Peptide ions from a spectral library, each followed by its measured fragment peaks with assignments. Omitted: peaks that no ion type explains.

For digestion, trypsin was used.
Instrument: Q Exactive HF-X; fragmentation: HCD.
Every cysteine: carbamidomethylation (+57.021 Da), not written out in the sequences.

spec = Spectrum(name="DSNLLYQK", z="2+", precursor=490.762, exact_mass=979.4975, productMz=[101.0727, 129.1041, 130.0882, 136.0775, 147.1148, 175.0738, 202.0848, 203.0690, 257.1642, 258.1479, 275.1750, 292.1333, 299.1021, 317.1129, 430.1991, 438.2406, 551.3262, 664.4121, 761.4305, 778.4567], i=[177, 761, 423, 348, 856, 913, 155, 353, 251, 896, 403, 359, 246, 436, 231, 999, 860, 419, 185, 397], assignment=["imm Q", "y1-18", "y1-17", "imm Y", "y1", "a2", "internal SN", "b2", "y2-18", "y2-17", "y2", "internal YQ", "b3-18", "b3", "b4", "y3", "y4", "y5", "y6-17", "y6"])
Conf.: almost certain

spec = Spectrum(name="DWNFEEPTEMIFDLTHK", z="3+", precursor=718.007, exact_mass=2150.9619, productMz=[120.0826, 129.1039, 147.1149, 274.1221, 284.1069, 302.1177, 385.2246, 391.1662, 416.1633, 613.3427, 666.3459, 721.8624, 760.4127, 873.4944, 1004.5322, 1331.6752], i=[560, 213, 174, 999, 308, 635, 159, 237, 164, 159, 448, 166, 446, 217, 236, 429], assignment=["imm F", "y1-18", "y1", "a2", "b2-18", "b2", "y3", "internal NFE", "b3", "y5", "y11^2", "y12-18^2", "y6", "y7", "y8", "y11"])
Conf.: almost certain